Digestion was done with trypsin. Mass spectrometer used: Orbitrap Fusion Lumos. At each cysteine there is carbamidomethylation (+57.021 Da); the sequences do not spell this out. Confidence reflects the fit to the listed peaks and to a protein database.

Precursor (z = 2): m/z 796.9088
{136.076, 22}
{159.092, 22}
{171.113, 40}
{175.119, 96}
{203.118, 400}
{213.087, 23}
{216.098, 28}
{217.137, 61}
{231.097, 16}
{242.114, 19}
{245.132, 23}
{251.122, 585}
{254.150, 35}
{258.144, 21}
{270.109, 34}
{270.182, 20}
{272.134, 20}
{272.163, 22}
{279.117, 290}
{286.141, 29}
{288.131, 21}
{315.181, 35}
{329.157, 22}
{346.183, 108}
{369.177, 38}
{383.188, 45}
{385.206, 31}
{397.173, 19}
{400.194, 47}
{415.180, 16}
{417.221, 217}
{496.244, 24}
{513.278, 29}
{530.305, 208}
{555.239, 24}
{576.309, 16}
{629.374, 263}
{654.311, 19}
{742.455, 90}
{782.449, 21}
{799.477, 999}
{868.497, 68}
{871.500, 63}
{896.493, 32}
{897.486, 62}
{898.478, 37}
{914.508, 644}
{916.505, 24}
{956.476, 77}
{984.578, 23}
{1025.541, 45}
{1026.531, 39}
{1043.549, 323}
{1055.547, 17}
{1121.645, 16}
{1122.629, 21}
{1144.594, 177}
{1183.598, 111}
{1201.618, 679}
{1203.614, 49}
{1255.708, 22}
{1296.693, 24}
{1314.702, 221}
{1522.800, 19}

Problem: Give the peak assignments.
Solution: y(1) +R 175.119; y(3) +GN 346.183; y(4) +A 417.221; y(5) +I 530.305; y(6) +V 629.374; y(7) +I 742.455; y(8) +G 799.477; y(9) +N[+0.9840] 914.508; y(10) +E 1043.549; y(11) +T 1144.594; y(12) +G 1201.618; y(13) +I 1314.702; b(2) +FM 279.117; y(2)-NH3 272.134; y(3)-NH3 329.157; y(4)-NH3 400.194; y(5)-NH3 513.278; y(8)-NH3 782.449; y(9)-NH3 897.486; y(10)-H2O 1025.541; y(10)-NH3 1026.531; y(12)-H2O 1183.598; y(13)-H2O 1296.693; a(2) 251.122; internal IG 171.113; internal TE-H2O 213.087; internal MI-CO 217.137; internal TE 231.097; internal MI 245.132; internal IGT-H2O 254.150; internal GIV 270.182; internal IGT 272.163; internal N[+0.9840]GI 286.141; internal N[+0.9840]GIV 385.206; internal EN[+0.9840]GI 415.180

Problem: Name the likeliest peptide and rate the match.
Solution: FMIGTEN[+0.9840]GIVIAGNR (confidence 99%)

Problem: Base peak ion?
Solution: The ion y(8) accounts for m/z 799.477: the last 8 residues (GIVIAGNR), charge 1+.

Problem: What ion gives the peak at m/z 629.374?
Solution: m/z 629.374 is assigned as y(6), that is, the last 6 residues (VIAGNR), charge 1+.

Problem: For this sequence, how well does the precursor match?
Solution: Theory gives m/z 796.9087; the error is then +0.1 ppm.